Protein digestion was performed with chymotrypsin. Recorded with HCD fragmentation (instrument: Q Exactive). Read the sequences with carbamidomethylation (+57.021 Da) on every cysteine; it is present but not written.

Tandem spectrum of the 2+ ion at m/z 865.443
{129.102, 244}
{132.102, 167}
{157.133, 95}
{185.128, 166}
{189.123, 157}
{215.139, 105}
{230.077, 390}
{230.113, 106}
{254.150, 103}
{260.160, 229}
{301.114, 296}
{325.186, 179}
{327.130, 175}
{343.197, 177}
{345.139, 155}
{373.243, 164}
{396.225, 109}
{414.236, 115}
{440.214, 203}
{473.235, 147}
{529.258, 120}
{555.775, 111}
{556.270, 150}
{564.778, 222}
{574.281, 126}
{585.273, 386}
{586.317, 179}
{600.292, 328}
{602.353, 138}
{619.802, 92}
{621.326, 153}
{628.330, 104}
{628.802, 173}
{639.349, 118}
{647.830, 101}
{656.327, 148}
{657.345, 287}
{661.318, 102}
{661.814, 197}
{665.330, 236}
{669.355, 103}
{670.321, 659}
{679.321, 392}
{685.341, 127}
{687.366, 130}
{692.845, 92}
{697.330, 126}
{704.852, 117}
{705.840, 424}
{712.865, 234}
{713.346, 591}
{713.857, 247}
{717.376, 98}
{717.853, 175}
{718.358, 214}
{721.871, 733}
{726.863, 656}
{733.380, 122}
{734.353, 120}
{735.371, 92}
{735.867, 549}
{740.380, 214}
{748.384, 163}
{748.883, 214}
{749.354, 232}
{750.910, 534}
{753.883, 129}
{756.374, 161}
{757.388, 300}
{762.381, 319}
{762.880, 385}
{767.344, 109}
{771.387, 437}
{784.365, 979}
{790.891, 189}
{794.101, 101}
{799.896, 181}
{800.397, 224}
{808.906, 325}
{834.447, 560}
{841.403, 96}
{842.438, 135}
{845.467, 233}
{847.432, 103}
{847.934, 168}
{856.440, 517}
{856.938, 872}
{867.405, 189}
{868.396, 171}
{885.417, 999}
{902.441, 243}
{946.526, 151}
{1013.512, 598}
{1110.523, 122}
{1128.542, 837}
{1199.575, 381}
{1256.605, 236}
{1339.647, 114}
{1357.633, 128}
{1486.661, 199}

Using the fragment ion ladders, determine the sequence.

With m/z 865.443 and charge 2+, the precursor has a neutral mass of 1728.871 Da.

y series, read from the C-terminus, starting from water plus a proton (19.018):
y1 132.102: +113.084 = L/I
y2 189.123: +57.021 = G
y3 260.160: +71.037 = A
y4 373.243: +113.083 = L/I
y ion 602.353: +229.110 = a mass that would fit Q + T
y ion 717.376: +115.023 = D
y ion 845.467: +128.091 = K
y ion 946.526: +101.059 = T
MH+ minus the last y ion: 783.35 = a gap, not read here

b ladder, starting at 1.007 for a proton, read from the N-terminus:
b2 230.077: +229.070 = a mass that would fit D + N
b3 301.114: +71.037 = A
b5 585.273: +284.159 = a mass that would fit Q + R
b7 784.365: +199.092 = a mass that would fit A + Q
b8 885.417: +101.052 = T
b9 1013.512: +128.095 = K
b10 1128.542: +115.030 = D
b11 1199.575: +71.033 = A
b12 1256.605: +57.030 = G
b13 1357.633: +101.028 = T

Together the steps give (229.070 Da)A(284.159 Da)(199.092 Da)TKDAGTLAGL, with each open stretch written as its mass. L = Leu or Ile.

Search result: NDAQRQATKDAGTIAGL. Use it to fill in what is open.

229.070: ND, 229.070 by calculation
284.159: QR, 284.160 by calculation
199.092: QA, 199.096 by calculation
Calculated mass 1728.875 Da; observed 1728.871 Da.

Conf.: 99%
Ions assigned: y1 = 132.102, y2 = 189.123, y3 = 260.160, y4 = 373.243, y7 = 602.353, y8 = 717.376, y9 = 845.467, y10 = 946.526, y15²⁺ = 750.910, b2 = 230.077, b3 = 301.114, b5 = 585.273, b7 = 784.365, b8 = 885.417, b9 = 1013.512, b10 = 1128.542, b10²⁺ = 564.778, b11 = 1199.575, b11²⁺ = 600.292, b12 = 1256.605, b12²⁺ = 628.802, b13 = 1357.633, b13²⁺ = 679.321, b14²⁺ = 735.867, b15²⁺ = 771.387, b16²⁺ = 799.896, y9-H2O²⁺ = 414.236, b7-NH3 = 767.344, b8-H2O = 867.405, b8-NH3 = 868.396, b10-H2O = 1110.523, b12-H2O²⁺ = 619.802, b13-H2O = 1339.647, b13-H2O²⁺ = 670.321, b14-H2O²⁺ = 726.863, b15-H2O²⁺ = 762.381, b15-NH3²⁺ = 762.880, b16-H2O²⁺ = 790.891, a7 = 756.374, precursor-H2O²⁺ = 856.440, precursor-NH3²⁺ = 856.938, int IA-CO = 157.133, int IA = 185.128, int TI = 215.139, int AGT = 230.113, int AGTI = 343.197, int DAGT = 345.139, b16²⁺+i = 800.397